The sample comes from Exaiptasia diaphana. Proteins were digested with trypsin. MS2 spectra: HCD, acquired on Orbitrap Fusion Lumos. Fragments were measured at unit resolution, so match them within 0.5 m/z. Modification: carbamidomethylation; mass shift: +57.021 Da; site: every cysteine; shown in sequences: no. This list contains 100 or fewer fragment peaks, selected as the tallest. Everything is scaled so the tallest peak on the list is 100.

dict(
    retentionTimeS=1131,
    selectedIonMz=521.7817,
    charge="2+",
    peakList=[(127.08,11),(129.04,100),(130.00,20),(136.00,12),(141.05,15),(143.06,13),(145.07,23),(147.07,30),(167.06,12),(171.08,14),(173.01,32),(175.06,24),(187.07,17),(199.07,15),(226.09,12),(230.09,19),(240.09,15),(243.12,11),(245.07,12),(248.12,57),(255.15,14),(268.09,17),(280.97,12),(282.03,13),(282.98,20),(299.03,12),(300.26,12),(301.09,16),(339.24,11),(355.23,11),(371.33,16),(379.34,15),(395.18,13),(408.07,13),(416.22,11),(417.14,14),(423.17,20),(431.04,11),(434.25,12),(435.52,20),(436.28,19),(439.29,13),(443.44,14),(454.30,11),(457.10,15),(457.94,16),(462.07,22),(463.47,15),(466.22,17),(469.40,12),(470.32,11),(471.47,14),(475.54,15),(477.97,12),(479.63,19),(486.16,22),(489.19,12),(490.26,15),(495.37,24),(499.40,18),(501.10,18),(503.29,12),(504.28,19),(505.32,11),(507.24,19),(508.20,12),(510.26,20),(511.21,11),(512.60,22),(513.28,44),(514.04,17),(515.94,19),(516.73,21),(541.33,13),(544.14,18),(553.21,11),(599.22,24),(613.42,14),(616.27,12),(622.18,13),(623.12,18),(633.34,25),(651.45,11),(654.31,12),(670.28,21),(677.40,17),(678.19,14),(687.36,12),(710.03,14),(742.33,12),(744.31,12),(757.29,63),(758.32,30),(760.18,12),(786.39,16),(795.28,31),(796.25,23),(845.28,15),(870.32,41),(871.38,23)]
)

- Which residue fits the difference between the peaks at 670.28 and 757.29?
  The difference is 87.01, which corresponds to serine (S), residue mass 87.03.

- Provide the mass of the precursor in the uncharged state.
  The calculation (m/z − 1.00728) × 2 returns 1041.549 Da.

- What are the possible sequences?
  ATLSAHVDTK, probability 99%

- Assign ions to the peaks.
  129.04,y1-H2O
145.07,a2
147.07,y1
173.01,b2
230.09,y2-H2O
248.12,y2
268.09,b3-H2O
512.60,p-H2O++
599.22,y5
670.28,y6
757.29,y7
758.32,y7 iso1
795.28,b8
870.32,y8
871.38,y8 iso1

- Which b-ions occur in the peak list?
  b2 and b8.

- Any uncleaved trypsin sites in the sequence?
  Count: 0.

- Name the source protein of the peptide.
  Voltage-dependent anion-selective channel protein 2 (A0A913WQV4), residues 258 to 267.

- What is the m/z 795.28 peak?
  The ion b8 accounts for m/z 795.28: the first 8 residues (ATLSAHVD), charge 1+.